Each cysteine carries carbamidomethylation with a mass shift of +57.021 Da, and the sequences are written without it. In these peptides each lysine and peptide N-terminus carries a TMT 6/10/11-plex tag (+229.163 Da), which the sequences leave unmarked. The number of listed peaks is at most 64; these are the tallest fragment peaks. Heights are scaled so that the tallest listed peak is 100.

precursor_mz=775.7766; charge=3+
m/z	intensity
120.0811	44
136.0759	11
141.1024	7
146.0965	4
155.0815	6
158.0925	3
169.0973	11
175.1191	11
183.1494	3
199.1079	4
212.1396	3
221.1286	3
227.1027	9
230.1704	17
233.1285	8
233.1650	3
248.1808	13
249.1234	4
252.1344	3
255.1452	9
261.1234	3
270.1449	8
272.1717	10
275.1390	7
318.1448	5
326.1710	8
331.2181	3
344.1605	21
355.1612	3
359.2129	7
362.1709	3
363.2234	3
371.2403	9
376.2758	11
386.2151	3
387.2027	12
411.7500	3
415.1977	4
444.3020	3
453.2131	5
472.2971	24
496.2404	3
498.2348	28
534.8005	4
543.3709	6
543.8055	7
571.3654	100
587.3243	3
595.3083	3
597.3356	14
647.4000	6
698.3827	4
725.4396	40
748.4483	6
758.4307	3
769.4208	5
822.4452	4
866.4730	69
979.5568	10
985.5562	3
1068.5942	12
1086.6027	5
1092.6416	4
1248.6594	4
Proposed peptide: ELVPGPYTFLLPATPEVPR, 99%
PTMs: only the fixed ones | Molecular formula: C108[13C]4H174N23[15N]O29 | Calculated mass: 2324.2983 Da | Precursor mass error: +4.2 ppm | Share of listed intensity explained: 79% | Cleavages seen: 15 of 18 | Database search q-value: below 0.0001 | Protein match: Translation factor SUA5 (Synpcc7942_2350, Q31KN9)
Assignments:
120.0811  imm. F
136.0759  imm. Y
141.1024  internal-PA-CO
155.0815  internal-PG
158.0925  y1-NH3
169.0973  internal-PA
175.1191  y1
199.1079  internal-TP
221.1286  internal-TF-CO
227.1027  internal-PE
230.1704  whole tag
233.1285  internal-PY-CO
249.1234  internal-TF
252.1344  internal-PGP
255.1452  y2-NH3
261.1234  internal-PY
270.1449  internal-PAT
272.1717  y2
318.1448  internal-GPY
326.1710  internal-PEV
331.2181  a1
344.1605  internal-PYT-H2O
359.2129  b1
362.1709  internal-PYT
371.2403  y3
415.1977  internal-PGPY
444.3020  a2
472.2971  b2
496.2404  internal-PATPE
543.3709  a3
571.3654  b3
595.3083  internal-PATPEV
597.3356  y5
698.3827  y6
725.4396  b5
769.4208  y7
866.4730  y8
979.5568  y9
985.5562  b7
1068.5942  b8-H2O
1086.6027  b8
1092.6416  y10

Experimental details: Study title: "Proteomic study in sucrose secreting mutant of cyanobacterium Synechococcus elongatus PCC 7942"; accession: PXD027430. Source species: Synechococcus elongatus PCC 7942 = FACHB-805. Sample conditions: strain: PCC 7942. Digestion of the proteins employed trypsin. The instrument used was Q Exactive HF.